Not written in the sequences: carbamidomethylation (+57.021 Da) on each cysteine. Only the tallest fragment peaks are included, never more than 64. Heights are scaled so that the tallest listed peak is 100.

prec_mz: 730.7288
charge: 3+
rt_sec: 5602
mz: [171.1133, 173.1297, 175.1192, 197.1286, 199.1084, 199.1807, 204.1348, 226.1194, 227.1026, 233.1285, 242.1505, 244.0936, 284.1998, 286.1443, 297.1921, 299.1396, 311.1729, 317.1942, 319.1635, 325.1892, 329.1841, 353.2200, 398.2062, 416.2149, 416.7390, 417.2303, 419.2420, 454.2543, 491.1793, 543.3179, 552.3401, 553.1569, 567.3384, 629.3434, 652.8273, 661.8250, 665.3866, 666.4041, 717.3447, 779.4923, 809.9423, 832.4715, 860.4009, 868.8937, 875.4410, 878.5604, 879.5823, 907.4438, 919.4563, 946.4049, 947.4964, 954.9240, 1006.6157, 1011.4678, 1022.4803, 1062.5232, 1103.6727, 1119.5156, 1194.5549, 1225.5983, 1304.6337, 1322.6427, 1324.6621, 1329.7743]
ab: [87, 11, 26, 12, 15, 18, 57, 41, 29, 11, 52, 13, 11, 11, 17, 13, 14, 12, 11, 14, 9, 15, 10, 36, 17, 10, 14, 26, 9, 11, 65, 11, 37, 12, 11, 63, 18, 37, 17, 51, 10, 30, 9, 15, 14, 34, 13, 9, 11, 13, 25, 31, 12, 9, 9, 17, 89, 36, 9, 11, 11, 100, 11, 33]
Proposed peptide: LGAMSLGSGSPEPQVLVLHAAR (confident)
Chemical formula: C95H160N28O29S; Explained intensity: 39%; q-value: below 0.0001; Precursor neutral mass: 2189.165 Da; Residues whose order the peaks leave open: L1-G2, M4-S10, P11-E12
Interpreted peaks: 175.1192 is y(1), 317.1942 is y(3), 454.2543 is y(4), 567.3384 is y(5), 666.4041 is y(6), 779.4923 is y(7), 878.5604 is y(8), 1006.6157 is y(9), 1103.6727 is y(10), 552.3401 is y(10) 2+, 1329.7743 is y(12), 665.3866 is y(12) 2+, 171.1133 is b(2), 242.1505 is b(3), 325.1892 is internal-PQV

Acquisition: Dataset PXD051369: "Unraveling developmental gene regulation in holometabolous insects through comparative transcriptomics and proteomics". The sample was taken from Bombyx mori. Conditions of this sample: material: whole animal; time: pupa, day 3 post-pupation; stage: pupa. The enzyme used for digestion was trypsin. These are HCD spectra acquired on Orbitrap Exploris 480.